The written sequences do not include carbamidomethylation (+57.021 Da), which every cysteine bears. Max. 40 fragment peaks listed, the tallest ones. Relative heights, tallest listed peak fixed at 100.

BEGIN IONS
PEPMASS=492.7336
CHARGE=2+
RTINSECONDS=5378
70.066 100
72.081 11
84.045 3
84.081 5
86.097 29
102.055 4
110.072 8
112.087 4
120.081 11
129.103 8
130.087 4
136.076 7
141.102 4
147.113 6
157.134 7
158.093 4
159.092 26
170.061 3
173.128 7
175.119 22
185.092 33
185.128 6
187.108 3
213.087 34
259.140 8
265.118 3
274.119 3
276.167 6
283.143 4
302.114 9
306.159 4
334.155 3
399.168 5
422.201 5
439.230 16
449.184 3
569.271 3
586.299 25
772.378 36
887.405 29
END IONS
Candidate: PDWFYTR - almost certain, 99%
Precursor mass error: +2.6 ppm; Matched intensity: 78%; Bonds covered: 6 of 6; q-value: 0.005; Protein: Small ribosomal subunit protein eS19 (rps-19, O18650); Position in protein: 51-57; Organism: Caenorhabditis elegans; Precursor neutral mass: 983.453 Da
Assignments:
m/z 70.066: imm(P)
m/z 772.378: y5
m/z 213.087: b2
m/z 185.092: a2
m/z 887.405: y6
m/z 159.092: imm(W)
m/z 586.299: y4
m/z 175.119: y1
m/z 439.230: y3
m/z 120.081: imm(F)
m/z 302.114: DW internal
m/z 259.140: y2-NH3
m/z 136.076: imm(Y)
m/z 276.167: y2
m/z 399.168: b3
m/z 422.201: y3-NH3
m/z 306.159: WF-CO internal
m/z 158.093: y1-NH3
m/z 112.087: imm(R-NH3)
m/z 265.118: YT internal
m/z 449.184: DWF internal
m/z 274.119: DW-CO internal
m/z 334.155: WF internal
m/z 569.271: y4-NH3

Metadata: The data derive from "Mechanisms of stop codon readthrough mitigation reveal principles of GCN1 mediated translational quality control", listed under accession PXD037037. The study's record names Caenorhabditis elegans and Homo sapiens. Proteins were cut into peptides with trypsin. Acquisition details: instrument Q Exactive HF, fragmentation HCD.